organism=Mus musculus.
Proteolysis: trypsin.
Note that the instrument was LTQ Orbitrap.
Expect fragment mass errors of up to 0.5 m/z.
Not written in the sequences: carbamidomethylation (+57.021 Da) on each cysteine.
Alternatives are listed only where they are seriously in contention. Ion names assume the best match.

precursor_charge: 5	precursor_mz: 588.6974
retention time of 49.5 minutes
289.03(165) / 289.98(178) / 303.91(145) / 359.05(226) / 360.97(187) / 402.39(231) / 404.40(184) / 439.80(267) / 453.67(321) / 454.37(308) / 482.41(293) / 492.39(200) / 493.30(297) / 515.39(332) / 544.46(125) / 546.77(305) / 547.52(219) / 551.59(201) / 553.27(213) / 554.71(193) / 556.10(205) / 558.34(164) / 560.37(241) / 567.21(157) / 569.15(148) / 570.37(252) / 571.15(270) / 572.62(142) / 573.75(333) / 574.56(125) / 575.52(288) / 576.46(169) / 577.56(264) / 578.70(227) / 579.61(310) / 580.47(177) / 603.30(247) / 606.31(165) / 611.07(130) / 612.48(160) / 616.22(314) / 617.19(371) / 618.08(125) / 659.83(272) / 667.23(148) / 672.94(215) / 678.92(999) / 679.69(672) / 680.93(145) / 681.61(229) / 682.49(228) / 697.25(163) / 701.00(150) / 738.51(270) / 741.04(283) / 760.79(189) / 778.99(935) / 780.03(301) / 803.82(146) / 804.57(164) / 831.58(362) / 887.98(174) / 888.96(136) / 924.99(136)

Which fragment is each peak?
303.91 (b5^2+); 360.97 (b7^2+); 453.67 (b8^2+); 482.41 (b9^2+); 492.39 (y4); 493.30 (b4); 546.77 (b10^2+); 603.30 (b11^2+); 606.31 (b5); 678.92 (y18^3+); 778.99 (y21^3+); 803.82 (y14^2+); 831.58 (b15^2+)

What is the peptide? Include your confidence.
HFHALGGWGELQNTIKTFGESHPFTK
Estimated confidence: high

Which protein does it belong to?
Leukotriene A-4 hydrolase (Lta4h, P24527), residues 340 to 365.

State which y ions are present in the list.
y4, y14, y18 and y21.

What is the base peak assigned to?
The peak at m/z 678.92 is the ion y18^3+, which here means the last 18 residues (GELQNTIKTFGESHPFTK), charge 3+.

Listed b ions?
b4, b5, b7, b8, b9, b10, b11 and b15.